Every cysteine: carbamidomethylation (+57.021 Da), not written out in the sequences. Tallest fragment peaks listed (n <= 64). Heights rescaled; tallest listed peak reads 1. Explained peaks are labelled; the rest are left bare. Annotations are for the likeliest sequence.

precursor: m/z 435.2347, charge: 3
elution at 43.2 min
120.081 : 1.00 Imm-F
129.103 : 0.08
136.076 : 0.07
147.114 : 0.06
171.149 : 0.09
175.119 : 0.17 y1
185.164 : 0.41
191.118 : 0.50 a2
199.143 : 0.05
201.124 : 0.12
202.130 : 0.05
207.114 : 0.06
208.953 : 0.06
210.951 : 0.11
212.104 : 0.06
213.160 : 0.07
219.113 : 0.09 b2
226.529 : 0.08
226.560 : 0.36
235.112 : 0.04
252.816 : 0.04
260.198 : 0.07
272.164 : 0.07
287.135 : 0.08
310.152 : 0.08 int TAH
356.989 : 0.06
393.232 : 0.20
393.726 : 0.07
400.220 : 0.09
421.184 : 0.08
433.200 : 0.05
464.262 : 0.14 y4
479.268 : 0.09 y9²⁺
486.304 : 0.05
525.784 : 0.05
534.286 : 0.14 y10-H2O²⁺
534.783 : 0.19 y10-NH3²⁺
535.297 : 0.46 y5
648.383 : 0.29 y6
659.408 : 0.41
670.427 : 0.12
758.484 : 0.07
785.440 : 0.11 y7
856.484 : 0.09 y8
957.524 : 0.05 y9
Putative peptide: AFQTAHLAAAFR
P(correct): 99%
Modified residues: none
Elemental formula: C60H90N18O15
Precursor mass error: -0.8 ppm
Source protein: Class II aldolase/adducin N-terminal domain-containing protein (FOMPIDRAFT_128521, S8FCY2)
Residues: 55-66
Neutral mass: 1302.682 Da
Stretches of unproven order: A1-F2, A9-F11

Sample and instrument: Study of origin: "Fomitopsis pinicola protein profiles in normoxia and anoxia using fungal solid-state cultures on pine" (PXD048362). Taxonomy: Fomitopsis pinicola. The protease used was trypsin. Mass spectrometer used: Orbitrap Exploris 480.